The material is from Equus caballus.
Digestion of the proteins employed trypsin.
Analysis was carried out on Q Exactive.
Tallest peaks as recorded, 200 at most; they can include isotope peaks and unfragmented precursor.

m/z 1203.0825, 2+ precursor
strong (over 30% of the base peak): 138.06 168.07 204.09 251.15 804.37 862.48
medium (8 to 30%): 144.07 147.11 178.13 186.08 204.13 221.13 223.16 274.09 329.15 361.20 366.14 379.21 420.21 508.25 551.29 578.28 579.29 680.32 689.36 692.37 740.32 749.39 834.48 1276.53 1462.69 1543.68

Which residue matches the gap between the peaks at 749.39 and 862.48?
The separation is 113.09, consistent with leucine or isoleucine (L/I) at residue mass 113.08.

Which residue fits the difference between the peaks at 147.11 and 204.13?
Observed difference: 57.02. Matching residue: glycine (G). Residue mass: 57.02.

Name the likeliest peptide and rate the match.
#1 HLQEALGLPAVGGDENPEGTSEGK [very high]

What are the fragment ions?
251.15 is b2+, 804.37 is y8+, 862.48 is b8+, 1543.68 is y16+, 749.39 is b7+, 361.20 is b3-H2O+, 223.16 is a2+, 579.29 is b5+, 578.28 is y6+, 692.37 is b6+, 834.48 is a8+, 204.13 is y2+, 1276.53 is y13+, 420.21 is y4+, 508.25 is b4+, 379.21 is b3+, 147.11 is y1+, 329.15 is int. QEA, 551.29 is a5+

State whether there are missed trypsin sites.
There are none.

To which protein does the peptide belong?
C-type lectin domain family 11 member A (CLEC11A, A0A9L0TE40), residues 81 to 104.

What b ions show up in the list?
b2, b3, b4, b5, b6, b7 and b8.

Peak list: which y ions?
y1, y2, y4, y6, y8, y13 and y16.